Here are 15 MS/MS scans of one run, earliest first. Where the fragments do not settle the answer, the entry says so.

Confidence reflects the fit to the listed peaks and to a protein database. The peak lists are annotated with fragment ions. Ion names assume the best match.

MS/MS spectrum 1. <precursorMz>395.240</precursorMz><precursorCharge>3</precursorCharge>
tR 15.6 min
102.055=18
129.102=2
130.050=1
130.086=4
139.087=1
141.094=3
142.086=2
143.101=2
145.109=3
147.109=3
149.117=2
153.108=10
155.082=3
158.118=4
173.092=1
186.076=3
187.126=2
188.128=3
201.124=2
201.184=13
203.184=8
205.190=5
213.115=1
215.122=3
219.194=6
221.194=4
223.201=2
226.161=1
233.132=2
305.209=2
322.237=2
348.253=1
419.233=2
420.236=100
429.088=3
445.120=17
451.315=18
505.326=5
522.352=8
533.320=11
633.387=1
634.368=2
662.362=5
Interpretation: unassigned

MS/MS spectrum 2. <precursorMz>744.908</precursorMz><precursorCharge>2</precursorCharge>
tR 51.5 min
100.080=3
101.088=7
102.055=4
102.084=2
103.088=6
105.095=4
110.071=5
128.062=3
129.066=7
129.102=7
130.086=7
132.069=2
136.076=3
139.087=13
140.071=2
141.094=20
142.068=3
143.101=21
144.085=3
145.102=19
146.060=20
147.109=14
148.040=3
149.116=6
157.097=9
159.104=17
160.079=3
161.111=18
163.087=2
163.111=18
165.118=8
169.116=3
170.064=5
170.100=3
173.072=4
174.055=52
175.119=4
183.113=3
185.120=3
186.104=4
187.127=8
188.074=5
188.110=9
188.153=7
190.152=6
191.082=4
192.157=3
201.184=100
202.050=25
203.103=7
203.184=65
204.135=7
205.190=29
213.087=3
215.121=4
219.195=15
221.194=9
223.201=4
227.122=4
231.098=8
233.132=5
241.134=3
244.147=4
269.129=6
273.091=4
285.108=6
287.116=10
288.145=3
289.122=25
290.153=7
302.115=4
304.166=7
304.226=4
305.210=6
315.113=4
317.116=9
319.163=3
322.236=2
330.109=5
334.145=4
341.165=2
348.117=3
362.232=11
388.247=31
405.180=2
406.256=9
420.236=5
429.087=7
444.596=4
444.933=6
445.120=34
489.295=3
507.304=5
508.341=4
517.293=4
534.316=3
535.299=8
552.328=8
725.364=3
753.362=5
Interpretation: none found

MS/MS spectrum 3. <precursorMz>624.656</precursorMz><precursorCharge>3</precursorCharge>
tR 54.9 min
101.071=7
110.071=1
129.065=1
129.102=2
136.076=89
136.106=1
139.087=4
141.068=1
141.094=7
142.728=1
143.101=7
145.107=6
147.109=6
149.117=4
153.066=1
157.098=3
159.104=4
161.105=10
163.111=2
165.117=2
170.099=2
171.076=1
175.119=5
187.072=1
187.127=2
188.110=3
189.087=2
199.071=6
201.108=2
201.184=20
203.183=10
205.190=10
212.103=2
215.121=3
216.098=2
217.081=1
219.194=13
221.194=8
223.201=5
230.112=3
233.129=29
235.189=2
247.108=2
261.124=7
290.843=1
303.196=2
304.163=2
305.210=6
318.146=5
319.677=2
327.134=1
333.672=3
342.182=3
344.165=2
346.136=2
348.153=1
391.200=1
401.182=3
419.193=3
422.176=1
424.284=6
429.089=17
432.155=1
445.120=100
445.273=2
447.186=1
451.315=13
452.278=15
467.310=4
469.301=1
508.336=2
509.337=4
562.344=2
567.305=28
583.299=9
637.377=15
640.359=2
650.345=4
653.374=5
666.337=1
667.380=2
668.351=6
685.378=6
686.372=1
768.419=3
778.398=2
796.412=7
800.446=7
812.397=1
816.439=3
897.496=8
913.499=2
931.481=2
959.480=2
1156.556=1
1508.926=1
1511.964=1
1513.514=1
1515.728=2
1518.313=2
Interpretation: unknown

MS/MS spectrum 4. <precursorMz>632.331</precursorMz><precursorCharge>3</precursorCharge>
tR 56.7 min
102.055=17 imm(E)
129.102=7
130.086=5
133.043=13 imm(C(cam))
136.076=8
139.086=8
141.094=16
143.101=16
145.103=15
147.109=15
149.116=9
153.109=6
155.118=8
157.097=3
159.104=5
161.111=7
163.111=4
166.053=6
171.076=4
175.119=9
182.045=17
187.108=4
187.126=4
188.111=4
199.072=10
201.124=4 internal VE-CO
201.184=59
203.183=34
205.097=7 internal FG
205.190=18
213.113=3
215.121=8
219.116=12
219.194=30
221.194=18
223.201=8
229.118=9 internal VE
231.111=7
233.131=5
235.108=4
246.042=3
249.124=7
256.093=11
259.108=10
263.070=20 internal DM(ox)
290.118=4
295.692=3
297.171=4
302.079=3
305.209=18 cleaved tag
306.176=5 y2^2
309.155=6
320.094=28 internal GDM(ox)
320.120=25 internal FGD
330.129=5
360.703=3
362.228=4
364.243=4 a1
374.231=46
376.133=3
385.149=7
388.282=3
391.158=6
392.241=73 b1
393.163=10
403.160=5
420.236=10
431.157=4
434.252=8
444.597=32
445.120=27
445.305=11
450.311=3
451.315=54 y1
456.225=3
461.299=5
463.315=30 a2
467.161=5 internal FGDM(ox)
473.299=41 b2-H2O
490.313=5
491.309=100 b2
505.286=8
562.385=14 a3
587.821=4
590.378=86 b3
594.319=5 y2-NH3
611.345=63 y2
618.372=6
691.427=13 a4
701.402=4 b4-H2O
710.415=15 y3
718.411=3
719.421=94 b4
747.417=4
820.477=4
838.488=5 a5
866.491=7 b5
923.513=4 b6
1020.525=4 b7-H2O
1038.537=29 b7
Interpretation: (itraq8)-SVVEFGDM(ox)VC(cam)K(itraq8)
Assignment confidence: 99%
Other possibilities: -
Theoretical neutral mass: 1893.9790 Da; Protein match: Transcriptional regulator ATRX (Atrx, P70486); Residues the ladder does not order: none

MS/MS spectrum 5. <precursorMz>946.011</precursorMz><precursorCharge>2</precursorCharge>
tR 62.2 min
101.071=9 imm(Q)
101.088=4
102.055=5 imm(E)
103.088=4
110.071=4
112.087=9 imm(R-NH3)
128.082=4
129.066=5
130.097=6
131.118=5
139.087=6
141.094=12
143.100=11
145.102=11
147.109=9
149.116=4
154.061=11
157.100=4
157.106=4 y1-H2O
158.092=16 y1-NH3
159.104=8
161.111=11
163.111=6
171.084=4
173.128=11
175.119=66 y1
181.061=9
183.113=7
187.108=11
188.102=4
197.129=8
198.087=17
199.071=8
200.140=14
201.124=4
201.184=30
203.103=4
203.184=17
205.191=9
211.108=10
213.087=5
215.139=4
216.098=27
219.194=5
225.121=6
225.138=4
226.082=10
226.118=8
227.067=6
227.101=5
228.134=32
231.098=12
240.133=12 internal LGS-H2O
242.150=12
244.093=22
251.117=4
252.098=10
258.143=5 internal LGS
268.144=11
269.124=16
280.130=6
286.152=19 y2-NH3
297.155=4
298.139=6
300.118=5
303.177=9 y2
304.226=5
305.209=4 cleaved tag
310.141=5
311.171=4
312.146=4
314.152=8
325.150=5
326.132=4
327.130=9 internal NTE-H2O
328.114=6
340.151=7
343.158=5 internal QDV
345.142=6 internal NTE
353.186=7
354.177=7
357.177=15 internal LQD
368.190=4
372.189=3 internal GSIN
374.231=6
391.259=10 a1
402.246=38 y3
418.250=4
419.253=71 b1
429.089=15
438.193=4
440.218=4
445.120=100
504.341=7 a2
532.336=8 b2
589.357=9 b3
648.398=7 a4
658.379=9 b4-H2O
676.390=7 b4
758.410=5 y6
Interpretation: (itraq8)-NLGSINTELQDVQR
Assignment confidence: 99%
Other possibilities: -
Theoretical neutral mass: 1890.0114 Da; Protein match: Vesicle-trafficking protein SEC22b (Sec22b, Q4KM74); Residues the ladder does not order: I5-E8, L9-D11

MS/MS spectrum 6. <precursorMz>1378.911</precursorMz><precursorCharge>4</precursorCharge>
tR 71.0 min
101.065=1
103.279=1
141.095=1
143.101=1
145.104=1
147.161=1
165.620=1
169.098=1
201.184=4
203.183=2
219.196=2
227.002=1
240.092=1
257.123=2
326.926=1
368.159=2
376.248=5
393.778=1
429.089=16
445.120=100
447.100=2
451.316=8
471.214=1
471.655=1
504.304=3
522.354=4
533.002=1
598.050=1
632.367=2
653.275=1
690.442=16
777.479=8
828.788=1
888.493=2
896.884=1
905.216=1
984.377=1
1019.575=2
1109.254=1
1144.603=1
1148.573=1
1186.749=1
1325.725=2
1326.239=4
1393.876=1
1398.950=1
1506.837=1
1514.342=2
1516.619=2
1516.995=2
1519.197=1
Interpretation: no peptide assigned

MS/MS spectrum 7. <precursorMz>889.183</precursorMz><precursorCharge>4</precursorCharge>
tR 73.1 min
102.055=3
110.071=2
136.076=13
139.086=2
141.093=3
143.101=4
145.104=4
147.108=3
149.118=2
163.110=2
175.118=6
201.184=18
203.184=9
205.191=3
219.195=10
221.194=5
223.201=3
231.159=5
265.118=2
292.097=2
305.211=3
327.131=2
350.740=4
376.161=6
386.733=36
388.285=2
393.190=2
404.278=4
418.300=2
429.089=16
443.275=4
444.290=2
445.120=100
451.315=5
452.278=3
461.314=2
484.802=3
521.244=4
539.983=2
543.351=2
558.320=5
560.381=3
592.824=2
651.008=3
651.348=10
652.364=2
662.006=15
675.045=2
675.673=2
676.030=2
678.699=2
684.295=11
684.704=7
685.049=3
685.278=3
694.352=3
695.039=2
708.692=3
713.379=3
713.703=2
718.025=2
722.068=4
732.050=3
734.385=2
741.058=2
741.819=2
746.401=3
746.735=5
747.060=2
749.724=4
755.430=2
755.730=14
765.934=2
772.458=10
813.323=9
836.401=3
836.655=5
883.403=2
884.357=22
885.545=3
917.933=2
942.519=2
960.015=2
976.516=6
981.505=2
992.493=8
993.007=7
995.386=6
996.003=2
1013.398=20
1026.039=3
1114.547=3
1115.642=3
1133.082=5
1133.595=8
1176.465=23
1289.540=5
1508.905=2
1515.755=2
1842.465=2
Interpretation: not identified

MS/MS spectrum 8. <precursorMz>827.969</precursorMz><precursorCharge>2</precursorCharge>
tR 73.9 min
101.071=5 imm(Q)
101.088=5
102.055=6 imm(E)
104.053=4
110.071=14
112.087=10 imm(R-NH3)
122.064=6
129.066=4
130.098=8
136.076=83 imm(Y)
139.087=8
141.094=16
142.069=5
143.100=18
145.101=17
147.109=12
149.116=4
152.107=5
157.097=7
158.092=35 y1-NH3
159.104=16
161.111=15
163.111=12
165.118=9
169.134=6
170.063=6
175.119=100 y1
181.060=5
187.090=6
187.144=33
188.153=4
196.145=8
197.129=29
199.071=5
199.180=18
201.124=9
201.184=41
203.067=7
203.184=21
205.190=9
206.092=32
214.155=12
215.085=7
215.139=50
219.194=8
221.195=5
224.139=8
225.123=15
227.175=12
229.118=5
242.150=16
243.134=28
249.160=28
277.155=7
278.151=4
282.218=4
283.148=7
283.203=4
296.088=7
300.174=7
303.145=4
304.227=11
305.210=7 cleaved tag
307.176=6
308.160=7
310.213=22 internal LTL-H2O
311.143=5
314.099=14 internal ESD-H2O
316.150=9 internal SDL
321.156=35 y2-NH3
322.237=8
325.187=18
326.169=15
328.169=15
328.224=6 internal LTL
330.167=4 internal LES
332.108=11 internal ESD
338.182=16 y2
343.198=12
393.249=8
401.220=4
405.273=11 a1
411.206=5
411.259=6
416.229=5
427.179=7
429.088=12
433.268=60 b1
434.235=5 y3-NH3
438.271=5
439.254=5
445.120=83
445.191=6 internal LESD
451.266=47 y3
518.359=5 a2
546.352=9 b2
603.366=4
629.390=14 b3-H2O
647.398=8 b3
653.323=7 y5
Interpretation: (itraq8)-QLTLLESDLYR
Assignment confidence: 99%
Other possibilities: -
Theoretical neutral mass: 1653.9244 Da; Residues the ladder does not order: L4-E6, S7-D8

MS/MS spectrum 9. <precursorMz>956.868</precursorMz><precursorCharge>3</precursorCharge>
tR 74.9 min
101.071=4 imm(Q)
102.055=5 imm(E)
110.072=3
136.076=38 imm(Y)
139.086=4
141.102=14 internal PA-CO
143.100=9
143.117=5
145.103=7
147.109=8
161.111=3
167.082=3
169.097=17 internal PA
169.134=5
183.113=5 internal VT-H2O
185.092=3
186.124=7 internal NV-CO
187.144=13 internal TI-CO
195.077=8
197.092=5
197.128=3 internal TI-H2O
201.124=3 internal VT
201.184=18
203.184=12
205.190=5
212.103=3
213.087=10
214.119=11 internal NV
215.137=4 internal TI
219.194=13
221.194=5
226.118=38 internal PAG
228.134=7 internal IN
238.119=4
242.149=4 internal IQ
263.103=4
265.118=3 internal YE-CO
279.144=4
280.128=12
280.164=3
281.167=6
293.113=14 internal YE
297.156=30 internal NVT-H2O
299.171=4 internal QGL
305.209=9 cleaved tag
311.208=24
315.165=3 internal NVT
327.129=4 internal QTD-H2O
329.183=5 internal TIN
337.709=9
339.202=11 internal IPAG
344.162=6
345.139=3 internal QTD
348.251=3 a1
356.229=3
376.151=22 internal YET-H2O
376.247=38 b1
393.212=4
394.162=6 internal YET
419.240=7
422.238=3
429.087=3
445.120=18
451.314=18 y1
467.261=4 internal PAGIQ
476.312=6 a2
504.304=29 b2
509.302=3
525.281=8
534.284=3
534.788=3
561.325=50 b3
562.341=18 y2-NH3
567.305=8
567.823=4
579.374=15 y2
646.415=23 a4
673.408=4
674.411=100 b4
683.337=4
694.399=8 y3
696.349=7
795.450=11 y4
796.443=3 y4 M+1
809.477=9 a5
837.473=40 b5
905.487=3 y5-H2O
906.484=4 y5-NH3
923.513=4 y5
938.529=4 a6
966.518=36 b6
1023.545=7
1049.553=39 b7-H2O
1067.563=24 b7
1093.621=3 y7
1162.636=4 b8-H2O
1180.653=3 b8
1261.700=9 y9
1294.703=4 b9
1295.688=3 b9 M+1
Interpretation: (itraq8)-AQGLYETINVTIPAGIQTDQK(itraq8)
Assignment confidence: 99%
Other possibilities: -
Theoretical neutral mass: 2867.5854 Da; Residues the ladder does not order: V10-I12, P13-A14, G15-I16

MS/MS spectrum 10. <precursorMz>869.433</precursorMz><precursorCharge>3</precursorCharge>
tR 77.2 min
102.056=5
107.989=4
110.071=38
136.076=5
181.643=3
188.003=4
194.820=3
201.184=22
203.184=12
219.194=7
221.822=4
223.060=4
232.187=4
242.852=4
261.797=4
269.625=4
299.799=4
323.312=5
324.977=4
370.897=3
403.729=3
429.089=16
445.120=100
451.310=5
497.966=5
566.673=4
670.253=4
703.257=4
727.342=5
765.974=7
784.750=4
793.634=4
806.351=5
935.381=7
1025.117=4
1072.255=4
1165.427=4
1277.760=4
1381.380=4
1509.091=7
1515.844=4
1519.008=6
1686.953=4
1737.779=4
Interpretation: not identified

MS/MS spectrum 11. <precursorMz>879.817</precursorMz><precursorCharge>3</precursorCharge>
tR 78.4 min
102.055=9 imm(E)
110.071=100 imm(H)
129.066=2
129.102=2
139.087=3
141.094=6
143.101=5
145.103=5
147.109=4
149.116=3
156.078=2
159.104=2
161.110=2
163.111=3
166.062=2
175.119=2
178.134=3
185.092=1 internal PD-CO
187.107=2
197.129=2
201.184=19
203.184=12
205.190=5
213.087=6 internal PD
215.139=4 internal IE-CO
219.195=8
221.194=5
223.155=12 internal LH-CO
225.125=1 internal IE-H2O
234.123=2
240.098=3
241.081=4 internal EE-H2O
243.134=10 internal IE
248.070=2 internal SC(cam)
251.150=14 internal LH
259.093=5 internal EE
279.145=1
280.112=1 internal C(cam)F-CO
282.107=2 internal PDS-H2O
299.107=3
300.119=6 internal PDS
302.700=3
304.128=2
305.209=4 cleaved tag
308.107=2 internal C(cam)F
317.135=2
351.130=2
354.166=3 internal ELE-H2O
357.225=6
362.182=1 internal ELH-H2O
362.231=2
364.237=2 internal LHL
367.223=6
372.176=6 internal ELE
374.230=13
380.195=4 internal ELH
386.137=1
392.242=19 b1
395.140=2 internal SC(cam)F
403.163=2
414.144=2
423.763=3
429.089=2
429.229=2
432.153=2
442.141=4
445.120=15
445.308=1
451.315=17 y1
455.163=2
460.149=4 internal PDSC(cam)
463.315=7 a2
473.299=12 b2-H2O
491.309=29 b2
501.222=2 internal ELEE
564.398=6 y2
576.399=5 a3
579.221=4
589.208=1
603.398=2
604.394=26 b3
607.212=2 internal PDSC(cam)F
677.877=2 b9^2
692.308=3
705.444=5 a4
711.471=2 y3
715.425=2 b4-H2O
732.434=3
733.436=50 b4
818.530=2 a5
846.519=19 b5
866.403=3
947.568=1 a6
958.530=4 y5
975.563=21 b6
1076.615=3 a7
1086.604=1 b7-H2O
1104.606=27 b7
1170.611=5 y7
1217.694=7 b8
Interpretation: (itraq8)-SVIELEELHLPDSC(cam)FLK(itraq8)
Assignment confidence: 99%
Other possibilities: -
Theoretical neutral mass: 2636.4345 Da; Protein match: Protein CMSS1 (Cmss1, Q5FVR6); Residues the ladder does not order: P11-D12, S13-C14

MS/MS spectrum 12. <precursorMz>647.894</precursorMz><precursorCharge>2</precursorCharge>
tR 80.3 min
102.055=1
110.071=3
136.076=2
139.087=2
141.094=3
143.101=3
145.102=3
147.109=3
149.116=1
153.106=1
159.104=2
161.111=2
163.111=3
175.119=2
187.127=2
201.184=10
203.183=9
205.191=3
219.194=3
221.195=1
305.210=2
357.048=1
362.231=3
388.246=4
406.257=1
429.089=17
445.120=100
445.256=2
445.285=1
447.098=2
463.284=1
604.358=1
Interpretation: unassigned

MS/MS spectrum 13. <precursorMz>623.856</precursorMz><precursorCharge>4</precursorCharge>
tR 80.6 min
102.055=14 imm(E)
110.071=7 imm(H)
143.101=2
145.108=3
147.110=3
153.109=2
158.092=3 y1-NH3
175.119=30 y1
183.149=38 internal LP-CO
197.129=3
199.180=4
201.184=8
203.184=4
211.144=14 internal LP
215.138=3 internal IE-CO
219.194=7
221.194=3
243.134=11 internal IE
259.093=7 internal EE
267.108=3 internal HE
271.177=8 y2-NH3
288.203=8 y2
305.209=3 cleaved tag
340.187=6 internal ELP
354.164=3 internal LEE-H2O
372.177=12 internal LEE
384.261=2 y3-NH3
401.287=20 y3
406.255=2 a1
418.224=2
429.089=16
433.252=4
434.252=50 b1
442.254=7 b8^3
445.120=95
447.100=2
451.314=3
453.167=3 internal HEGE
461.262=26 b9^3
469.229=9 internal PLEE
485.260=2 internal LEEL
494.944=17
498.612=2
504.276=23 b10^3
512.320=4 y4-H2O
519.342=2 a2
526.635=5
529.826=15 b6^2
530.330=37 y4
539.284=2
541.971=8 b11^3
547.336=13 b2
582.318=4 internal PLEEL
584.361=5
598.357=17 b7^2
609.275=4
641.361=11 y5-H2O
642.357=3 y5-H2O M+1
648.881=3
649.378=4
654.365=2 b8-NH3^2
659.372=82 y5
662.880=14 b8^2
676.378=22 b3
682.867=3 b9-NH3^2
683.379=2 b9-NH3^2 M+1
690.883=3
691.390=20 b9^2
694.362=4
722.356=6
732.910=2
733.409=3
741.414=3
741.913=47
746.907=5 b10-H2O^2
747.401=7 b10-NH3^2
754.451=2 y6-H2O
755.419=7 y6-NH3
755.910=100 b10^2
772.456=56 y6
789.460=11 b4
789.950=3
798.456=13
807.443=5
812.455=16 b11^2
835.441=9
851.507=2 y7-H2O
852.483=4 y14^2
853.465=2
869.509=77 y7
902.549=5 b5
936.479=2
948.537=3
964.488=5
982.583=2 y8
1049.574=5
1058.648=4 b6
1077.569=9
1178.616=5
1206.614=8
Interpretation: (itraq8)-EIELLRHEGELPLEELLR
Assignment confidence: 99%
Other possibilities: -
Theoretical neutral mass: 2491.3953 Da; Residues the ladder does not order: none

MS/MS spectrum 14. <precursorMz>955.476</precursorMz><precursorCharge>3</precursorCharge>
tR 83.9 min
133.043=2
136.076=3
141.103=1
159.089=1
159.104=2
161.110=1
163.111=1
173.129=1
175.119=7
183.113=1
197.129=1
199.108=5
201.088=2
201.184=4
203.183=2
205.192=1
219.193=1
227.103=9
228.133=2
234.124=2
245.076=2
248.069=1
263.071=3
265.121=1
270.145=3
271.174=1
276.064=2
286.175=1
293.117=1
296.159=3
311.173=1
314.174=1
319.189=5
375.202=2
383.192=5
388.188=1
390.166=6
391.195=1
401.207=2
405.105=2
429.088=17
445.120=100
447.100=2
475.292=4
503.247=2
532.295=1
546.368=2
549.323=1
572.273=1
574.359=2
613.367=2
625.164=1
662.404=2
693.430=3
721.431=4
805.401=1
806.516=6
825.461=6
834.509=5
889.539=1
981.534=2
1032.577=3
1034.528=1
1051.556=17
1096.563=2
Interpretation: unknown

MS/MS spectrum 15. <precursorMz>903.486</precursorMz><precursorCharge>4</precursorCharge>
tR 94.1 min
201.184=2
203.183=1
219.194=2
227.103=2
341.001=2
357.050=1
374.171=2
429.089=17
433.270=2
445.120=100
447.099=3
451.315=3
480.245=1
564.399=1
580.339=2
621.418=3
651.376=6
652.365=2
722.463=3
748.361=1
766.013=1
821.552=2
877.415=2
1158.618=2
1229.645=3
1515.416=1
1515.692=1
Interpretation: no confident match

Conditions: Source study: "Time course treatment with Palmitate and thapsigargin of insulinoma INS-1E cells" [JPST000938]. The sample derives from Rattus rattus. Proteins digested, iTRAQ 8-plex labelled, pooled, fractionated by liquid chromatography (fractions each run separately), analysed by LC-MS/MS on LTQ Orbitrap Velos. Sample conditions: material: INS-1E insulinoma cells; strain: INS-1E. Digest: trypsin. Measured on LTQ Orbitrap Velos (HCD).